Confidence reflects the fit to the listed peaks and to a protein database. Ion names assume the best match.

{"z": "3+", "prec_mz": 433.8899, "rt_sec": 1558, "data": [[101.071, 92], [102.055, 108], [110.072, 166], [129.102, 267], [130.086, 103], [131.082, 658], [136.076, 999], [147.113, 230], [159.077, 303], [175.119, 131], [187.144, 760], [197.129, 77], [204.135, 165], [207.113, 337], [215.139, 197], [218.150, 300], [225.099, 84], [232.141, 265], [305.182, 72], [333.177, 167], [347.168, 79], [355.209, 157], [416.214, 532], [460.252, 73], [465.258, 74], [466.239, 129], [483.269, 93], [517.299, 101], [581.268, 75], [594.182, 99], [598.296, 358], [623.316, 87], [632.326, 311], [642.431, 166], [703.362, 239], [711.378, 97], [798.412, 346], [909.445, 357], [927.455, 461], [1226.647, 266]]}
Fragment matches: {"y1 +K": 147.11, "y2 +A": 218.15, "y3 +H": 355.21, "y4 +Q": 483.27, "y5 +D": 598.30, "y6 +I": 711.38, "y7 +S": 798.41, "y8 +E": 927.46, "b2 +SA": 159.08, "y1-H2O": 129.10, "y1-NH3": 130.09, "y4-H2O": 465.26, "y4-NH3": 466.24, "y5-NH3": 581.27, "y8-H2O": 909.45, "a2": 131.08, "internal-TI-CO": 187.14, "internal-TI-H2O": 197.13, "internal-TI": 215.14, "immonium Q": 101.07, "immonium E": 102.06, "immonium H": 110.07}
Best match: SATIESIDQHAK
Confidence: 0.99
Modifications: none
Elemental formula: C54H90N16O21
Monoisotopic mass: 1298.6466 Da
Precursor mass error: +0.9 ppm
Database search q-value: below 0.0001
From protein: Uncharacterized protein (FUT82_04485, A0A0B7GW31)
Measured neutral mass: 1298.648 Da
Further peaks fit a co-eluting peptide: YADALDAK (2+), giving y3 333.18, y5 517.30, y6 632.33, y7 703.36

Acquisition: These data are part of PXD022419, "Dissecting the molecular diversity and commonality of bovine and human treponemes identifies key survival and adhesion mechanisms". Recorded for this sample: organism: Treponema phagedenis; material: cell pellet. Protease used: trypsin. Data were collected on Q Exactive.